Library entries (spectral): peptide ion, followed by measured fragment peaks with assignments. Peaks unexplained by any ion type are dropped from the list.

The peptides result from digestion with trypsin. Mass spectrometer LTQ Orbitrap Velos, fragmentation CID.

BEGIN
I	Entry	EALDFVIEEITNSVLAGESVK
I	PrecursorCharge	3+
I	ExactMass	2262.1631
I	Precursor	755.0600
333.212; 0.18 [y3]
411.186; 0.12 [b4-H2O]
462.254; 0.22 [y4]
519.276; 0.91 [y5]
558.254; 0.18 [b5-H2O]
590.313; 0.56 [y6]
657.323; 0.29 [b6-H2O]
675.333; 0.12 [b6]
703.397; 1.00 [y7]
738.383; 0.25 [y14++]
770.407; 0.12 [b7-H2O]
785.915; 0.11 [y15-H2O++]
786.417; 0.18 [y15-NH3++]
788.417; 0.13 [b7]
794.924; 0.30 [y15++]
802.464; 0.12 [y8]
835.451; 0.11 [y16-H2O++]
844.456; 0.15 [y16++]
909.484; 0.08 [y17-NH3++]
1159.590; 0.09 [b10]
END
Estimated confidence: confident, 99%

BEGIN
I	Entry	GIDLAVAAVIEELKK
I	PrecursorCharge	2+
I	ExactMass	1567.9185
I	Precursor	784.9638
286.139; 0.10 [b3]
371.227; 0.06 [a4]
399.221; 0.07 [b4]
442.262; 0.12 [a5]
470.260; 0.27 [b5]
517.332; 0.17 [y4]
569.328; 0.21 [b6]
585.853; 0.08 [y11++]
640.364; 0.22 [b7]
642.398; 0.17 [y12++]
646.376; 0.22 [y5]
699.912; 0.23 [y13++]
700.414; 0.23 [y13++ 13C]
711.402; 0.22 [b8]
759.459; 0.37 [y6]
810.471; 0.17 [b9]
858.527; 0.44 [y7]
923.553; 0.11 [b10]
929.564; 0.68 [y8]
1000.602; 1.00 [y9]
1099.671; 0.65 [y10]
1170.707; 0.31 [y11]
1294.724; 0.08 [b13]
END
Estimated confidence: confident, 99%